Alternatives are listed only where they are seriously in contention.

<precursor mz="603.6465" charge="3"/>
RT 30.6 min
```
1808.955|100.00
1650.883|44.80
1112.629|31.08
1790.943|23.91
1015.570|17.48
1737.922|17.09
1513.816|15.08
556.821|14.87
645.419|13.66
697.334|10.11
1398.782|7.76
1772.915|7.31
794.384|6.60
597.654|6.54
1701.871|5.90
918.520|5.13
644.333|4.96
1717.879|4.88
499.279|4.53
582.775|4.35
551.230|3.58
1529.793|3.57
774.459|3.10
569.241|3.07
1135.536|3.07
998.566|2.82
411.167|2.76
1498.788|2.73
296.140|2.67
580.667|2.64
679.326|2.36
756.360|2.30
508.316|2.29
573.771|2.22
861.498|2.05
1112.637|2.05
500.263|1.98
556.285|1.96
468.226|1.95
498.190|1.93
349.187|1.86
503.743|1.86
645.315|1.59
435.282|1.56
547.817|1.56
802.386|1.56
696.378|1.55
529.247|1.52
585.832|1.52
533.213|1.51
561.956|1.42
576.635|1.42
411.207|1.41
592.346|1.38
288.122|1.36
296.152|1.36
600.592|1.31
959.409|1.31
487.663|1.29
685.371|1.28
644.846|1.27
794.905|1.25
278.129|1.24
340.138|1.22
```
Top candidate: ASHDSAKPPGSEPILFR, 99%
PTMs: none
Calculated mass: 1807.9217 Da
Precursor error: -2.2 ppm
Cleavages seen: 13 of 16
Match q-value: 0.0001
Protein: Stromal processing peptidase, chloroplastic (SPP, Q9FIH8)
Residues: 973-989
Species: Arabidopsis thaliana
Order not shown by the fragments: P13-I14, L15-R17
Marked peaks:
m/z 435.282: y3
m/z 645.419: y5
m/z 774.459: y6
m/z 861.498: y7
m/z 918.520: y8
m/z 1015.570: y9
m/z 1112.629: y10
m/z 556.821: y10++
m/z 1398.782: y13
m/z 1513.816: y14
m/z 1650.883: y15
m/z 1737.922: y16
m/z 296.140: b3
m/z 411.167: b4
m/z 498.190: b5
m/z 569.241: b6
m/z 697.334: b7
m/z 794.384: b8
m/z 582.775: b12++
m/z 499.279: y9-H2O++
m/z 547.817: y10-H2O++
m/z 278.129: b3-H2O
m/z 551.230: b6-H2O
m/z 679.326: b7-H2O
m/z 573.771: b12-H2O++
m/z 597.654: precursor-H2O+++
m/z 1808.955: precursor

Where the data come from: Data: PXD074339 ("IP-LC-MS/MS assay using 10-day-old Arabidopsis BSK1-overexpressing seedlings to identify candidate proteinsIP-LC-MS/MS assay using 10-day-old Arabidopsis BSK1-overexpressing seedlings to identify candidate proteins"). The sample is from Arabidopsis thaliana. Sample details: material: seedlings; time: 10 days; extract: anti-GFP immunoprecipitation. Digest: trypsin. Instrument: timsTOF Pro (fragmentation by CID).